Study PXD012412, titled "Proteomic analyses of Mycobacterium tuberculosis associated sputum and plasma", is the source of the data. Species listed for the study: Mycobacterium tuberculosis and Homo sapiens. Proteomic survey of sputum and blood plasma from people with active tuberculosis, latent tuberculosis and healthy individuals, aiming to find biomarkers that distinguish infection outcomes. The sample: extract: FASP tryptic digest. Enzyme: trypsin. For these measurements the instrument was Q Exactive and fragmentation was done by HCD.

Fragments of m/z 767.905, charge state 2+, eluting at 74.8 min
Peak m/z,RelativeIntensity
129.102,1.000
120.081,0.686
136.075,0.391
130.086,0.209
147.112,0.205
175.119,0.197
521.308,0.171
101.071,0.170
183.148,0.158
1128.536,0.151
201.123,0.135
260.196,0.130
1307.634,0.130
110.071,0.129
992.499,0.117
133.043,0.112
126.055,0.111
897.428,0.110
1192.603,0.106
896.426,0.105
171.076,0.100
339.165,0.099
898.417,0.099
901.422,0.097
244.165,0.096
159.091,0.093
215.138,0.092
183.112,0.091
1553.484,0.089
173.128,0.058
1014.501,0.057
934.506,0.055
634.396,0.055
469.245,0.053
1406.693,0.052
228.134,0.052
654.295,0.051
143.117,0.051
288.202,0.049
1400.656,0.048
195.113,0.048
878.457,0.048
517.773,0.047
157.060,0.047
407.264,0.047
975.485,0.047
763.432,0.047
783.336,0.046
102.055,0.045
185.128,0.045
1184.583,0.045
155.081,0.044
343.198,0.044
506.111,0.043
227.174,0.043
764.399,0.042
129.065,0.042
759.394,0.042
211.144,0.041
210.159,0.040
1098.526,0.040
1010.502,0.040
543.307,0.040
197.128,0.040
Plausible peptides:
  KVDSLNDEINFLK - 0.99
Modified residues: none; Chemical formula: C68H111N17O23; Bond coverage: 11 of 12; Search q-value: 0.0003; Source protein: Keratin, type II cytoskeletal 4 (KRT4, P19013); Position in protein: 261-273; Protein's organism: Homo sapiens; Specificity: one end was not made by the enzyme; Residues the ladder does not order: S4-L5
Ion assignments: immonium E = 102.055 | immonium F = 120.081 | y1-H2O = 129.102 | y1-NH3 = 130.086 | y1 = 147.112 | b2-H2O = 210.159 | b2-NH3 = 211.144 | y2 = 260.196 | b3 = 343.198 | y3 = 407.264 | y4 = 521.308 | b5 = 543.307 | y5 = 634.396 | parent-NH3++ = 759.394 | y6 = 763.432 | y7 = 878.457 | b8 = 901.422 | y8-NH3 = 975.485 | y8 = 992.499 | b9 = 1014.501 | b10 = 1128.536 | y10 = 1192.603 | y11 = 1307.634 | y12 = 1406.693